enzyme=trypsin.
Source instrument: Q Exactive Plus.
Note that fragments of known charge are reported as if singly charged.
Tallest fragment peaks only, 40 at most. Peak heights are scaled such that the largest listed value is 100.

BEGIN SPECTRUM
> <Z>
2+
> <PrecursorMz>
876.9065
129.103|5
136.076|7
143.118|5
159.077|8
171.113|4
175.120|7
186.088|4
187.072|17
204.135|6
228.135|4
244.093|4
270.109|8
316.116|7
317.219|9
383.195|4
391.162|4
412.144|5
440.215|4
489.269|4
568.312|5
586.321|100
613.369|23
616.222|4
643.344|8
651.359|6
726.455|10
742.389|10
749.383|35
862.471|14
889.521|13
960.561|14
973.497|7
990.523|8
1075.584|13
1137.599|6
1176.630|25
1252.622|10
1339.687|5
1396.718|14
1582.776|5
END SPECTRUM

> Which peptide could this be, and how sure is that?
DAEGQDFQLYPGDLGK (confidence 99%)

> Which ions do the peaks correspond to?
ion	m/z
y1-H2O+	129.103
imm Y	136.076
int LG-CO	143.118
a2+	159.077
int LG	171.113
int GQ	186.088
b2+	187.072
y2+	204.135
int QD	244.093
int PGD	270.109
b3+	316.116
y3+	317.219
int PGDL	383.195
int QDF	391.162
int PGDLG	440.215
y5+	489.269
y6-H2O+	568.312
y6+	586.321
b6+	616.222
y7+	749.383
y8+	862.471
y9-NH3+	973.497
y9+	990.523
y10+	1137.599
y11+	1252.622